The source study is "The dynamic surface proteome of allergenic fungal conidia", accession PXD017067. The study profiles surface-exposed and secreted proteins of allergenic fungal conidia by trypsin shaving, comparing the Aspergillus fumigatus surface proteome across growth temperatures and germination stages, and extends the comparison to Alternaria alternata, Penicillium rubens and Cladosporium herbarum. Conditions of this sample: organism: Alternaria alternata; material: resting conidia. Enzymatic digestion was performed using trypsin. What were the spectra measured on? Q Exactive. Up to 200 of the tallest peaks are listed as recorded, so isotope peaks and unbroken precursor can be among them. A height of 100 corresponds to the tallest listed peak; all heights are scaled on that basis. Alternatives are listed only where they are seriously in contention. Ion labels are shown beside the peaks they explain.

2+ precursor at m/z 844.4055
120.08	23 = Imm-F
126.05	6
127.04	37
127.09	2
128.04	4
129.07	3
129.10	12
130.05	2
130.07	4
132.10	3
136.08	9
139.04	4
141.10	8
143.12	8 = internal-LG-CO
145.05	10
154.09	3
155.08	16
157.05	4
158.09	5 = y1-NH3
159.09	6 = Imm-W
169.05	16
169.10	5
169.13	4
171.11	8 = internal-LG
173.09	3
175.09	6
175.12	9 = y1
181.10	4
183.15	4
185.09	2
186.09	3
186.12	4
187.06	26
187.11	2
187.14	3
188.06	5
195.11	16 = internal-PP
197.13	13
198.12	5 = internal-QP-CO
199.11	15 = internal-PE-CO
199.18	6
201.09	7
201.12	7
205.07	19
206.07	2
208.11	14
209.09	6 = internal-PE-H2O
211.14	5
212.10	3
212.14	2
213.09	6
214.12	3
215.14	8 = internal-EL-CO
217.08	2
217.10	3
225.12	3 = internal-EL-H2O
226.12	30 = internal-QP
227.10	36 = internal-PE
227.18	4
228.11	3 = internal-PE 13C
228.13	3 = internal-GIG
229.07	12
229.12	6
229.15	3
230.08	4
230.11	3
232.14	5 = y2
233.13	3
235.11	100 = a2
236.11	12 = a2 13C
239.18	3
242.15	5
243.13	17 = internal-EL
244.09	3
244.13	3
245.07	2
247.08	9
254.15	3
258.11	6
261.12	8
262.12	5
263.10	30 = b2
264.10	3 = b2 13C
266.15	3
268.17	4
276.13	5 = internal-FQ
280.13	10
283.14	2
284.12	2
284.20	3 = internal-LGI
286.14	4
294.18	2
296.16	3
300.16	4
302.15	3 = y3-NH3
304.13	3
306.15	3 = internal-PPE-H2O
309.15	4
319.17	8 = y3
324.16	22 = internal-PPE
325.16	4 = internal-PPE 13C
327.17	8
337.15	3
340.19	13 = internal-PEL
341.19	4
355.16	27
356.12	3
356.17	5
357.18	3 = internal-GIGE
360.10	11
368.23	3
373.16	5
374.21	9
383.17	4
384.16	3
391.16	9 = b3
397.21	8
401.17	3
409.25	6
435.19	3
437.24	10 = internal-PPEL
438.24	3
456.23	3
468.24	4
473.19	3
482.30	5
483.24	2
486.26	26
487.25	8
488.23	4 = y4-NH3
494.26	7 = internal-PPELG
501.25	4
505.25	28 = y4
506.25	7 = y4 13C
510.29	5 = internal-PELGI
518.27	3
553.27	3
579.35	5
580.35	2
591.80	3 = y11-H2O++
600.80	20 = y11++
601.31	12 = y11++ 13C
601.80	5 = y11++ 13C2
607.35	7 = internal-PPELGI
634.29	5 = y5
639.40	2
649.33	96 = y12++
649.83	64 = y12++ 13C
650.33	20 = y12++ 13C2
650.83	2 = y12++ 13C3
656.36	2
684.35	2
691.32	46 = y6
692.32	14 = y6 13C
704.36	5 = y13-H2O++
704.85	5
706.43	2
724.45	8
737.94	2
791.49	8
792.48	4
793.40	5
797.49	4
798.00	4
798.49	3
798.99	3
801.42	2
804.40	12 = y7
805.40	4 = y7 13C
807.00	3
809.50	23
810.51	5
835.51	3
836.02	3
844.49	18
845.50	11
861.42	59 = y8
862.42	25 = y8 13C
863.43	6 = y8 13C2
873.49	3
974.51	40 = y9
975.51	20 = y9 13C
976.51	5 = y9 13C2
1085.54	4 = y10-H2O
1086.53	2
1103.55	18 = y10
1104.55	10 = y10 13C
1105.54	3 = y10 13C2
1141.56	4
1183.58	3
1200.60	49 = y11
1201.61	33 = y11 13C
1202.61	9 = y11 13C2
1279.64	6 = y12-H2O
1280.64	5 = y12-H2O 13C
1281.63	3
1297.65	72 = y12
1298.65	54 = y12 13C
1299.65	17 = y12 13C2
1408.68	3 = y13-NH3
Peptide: DFQPPELGIGEWSGR - 99%
Modified residues: none
Molecular formula: C76H110N20O24
Calculated monoisotopic mass: 1686.8002 Da
Precursor mass error: -2.2 ppm
Intensity explained: 63%
Bond coverage: 13 of 14
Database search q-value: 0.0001
Measured neutral mass: 1686.796 Da
Residues whose order the peaks leave open: D1-F2